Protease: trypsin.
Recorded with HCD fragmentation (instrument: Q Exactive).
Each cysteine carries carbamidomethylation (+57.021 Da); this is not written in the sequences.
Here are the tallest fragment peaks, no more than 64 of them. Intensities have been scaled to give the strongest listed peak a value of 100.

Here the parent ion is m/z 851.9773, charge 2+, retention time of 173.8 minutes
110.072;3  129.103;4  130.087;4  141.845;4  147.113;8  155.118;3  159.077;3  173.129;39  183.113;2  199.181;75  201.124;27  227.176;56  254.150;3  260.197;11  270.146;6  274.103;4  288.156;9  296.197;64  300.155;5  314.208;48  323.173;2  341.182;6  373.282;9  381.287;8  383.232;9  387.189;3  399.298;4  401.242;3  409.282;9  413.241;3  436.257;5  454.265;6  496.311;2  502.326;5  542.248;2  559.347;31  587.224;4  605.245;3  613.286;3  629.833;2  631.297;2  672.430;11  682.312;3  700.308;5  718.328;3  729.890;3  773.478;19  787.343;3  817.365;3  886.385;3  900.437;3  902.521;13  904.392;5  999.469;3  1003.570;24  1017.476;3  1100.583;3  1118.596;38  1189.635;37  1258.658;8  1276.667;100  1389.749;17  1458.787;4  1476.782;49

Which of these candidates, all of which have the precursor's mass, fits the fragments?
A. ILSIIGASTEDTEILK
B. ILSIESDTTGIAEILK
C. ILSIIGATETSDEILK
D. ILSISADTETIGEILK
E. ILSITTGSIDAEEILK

Choose D, ILSISADTETIGEILK. Tally of matched b and y ions: 10 for A, 9 for B, 9 for C, 16 for D and 9 for E.

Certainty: 0.99
Peak labels:
147.113 y1
260.197 y2
373.282 y3
502.326 y4
559.347 y5
672.430 y6
773.478 y7
902.521 y8
1003.570 y9
1118.596 y10
1189.635 y11
1276.667 y12
1389.749 y13
1476.782 y14
227.176 b2
314.208 b3
129.103 y1-H2O
130.087 y1-NH3
1100.583 y10-H2O
1258.658 y12-H2O
629.833 y12-H2O++
729.890 y14-H2O++
296.197 b3-H2O
409.282 b4-H2O
496.311 b5-H2O
199.181 a2
159.077 internal-SA
173.129 internal-LS-CO
183.113 internal-LS-H2O
201.124 internal-LS
270.146 internal-SIS-H2O
274.103 internal-SAD
288.156 internal-SIS
300.155 internal-IGE
387.189 internal-ISAD
401.242 internal-LSIS
413.241 internal-IGEI